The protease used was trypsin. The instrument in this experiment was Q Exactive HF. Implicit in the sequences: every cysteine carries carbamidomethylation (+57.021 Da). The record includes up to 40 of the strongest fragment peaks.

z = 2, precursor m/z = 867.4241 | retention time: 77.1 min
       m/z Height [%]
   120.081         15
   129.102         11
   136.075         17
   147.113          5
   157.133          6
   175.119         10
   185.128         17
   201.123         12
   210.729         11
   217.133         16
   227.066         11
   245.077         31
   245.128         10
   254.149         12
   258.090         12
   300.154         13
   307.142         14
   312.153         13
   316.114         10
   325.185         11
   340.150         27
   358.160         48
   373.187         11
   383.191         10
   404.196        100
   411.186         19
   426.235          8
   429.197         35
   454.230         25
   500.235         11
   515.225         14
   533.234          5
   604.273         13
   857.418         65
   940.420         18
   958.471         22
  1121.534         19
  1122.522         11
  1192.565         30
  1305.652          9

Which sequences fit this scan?
EDLAIAYTPGVAEPCK
How sure: high

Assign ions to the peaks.
y1-H2O 129.10; imm. Y 136.08; y1 147.11; internal-LA-CO 157.13; internal-LA 185.13; b2-H2O 227.07; b2 245.08; internal-PGV 254.15; internal-PC 258.09; internal-DLA 300.15; y2 307.14; internal-PGVA 325.19; b3-H2O 340.15; b3 358.16; y3 404.20; b4-H2O 411.19; b4 429.20; internal-PGVAE 454.23; y4-H2O 515.23; y4 533.23; y5 604.27; y8 857.42; y9 958.47; y10 1121.53; y10 13C 1122.52; y11 1192.57; y12 1305.65

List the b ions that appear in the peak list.
b2, b3 and b4.